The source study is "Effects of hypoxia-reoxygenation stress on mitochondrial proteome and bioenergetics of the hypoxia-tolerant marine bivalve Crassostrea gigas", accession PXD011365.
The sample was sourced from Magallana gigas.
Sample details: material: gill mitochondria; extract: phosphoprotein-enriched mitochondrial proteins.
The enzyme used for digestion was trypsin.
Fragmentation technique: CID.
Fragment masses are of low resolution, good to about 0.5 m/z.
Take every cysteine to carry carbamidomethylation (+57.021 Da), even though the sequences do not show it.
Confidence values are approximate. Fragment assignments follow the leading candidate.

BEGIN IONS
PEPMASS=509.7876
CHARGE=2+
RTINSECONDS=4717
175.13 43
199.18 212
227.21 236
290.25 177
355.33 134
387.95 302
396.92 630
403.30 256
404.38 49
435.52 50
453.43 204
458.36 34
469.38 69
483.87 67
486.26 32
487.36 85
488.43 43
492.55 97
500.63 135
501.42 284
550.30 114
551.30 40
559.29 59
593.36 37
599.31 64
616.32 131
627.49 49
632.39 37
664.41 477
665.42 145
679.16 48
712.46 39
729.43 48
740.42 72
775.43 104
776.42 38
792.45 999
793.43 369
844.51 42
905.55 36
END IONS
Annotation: y1 at 175.13; y2 at 290.25; y3 at 403.30; y4 at 550.30; y5 at 664.41; y6 at 792.45; y6++ at 396.92; y7 at 905.55; y7++ at 453.43; b2 at 227.21; b3 at 355.33; b4 at 469.38; b5 at 616.32; b6 at 729.43; b7 at 844.51; y6-NH3 at 775.43; y6-H2O++ at 387.95; b5-NH3 at 599.31; b6-NH3 at 712.46; a2 at 199.18; precursor-H2O++ at 500.63; y3 M+1 at 404.38; y4 M+1 at 551.30; y5 M+1 at 665.42; y6-NH3 M+1 at 776.42; y6 M+1 at 793.43
Best hit: LLQNFIDR
Conf.: confident
Chemical formula: C46H75N13O13
Matched intensity: 84%
Backbone bonds with an ion: 7 of 7
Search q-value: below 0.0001